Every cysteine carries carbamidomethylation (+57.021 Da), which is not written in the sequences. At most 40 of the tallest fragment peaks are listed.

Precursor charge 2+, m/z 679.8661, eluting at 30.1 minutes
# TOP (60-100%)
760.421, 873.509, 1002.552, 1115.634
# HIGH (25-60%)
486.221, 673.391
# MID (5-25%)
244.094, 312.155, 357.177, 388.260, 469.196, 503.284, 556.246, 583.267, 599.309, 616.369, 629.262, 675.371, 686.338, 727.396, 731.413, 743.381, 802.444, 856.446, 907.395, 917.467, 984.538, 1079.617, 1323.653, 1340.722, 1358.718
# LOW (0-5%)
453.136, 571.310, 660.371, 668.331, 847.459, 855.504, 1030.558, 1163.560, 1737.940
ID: DQIELSGIDLQK (almost certain, 99%)
Formula: C58H99N15O22
Calculated monoisotopic mass: 1357.7089 Da
Precursor mass error: +6.4 ppm
Backbone bonds with an ion: 8 of 11
Fragment ions: 244.09 [b2], 357.18 [b3], 388.26 [y3], 469.20 [b4-NH3], 486.22 [b4], 503.28 [y4], 571.31 [a5], 599.31 [b5], 616.37 [y5], 668.33 [b6-H2O], 673.39 [y6], 686.34 [b6], 760.42 [y7], 855.50 [y8-H2O], 856.45 [b8], 873.51 [y8], 984.54 [y9-H2O], 1002.55 [y9], 1115.63 [y10], 1358.72 [prec]

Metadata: The sample is from Phytophthora nicotianae. The digest was prepared with trypsin. Spectra were acquired on timsTOF Pro.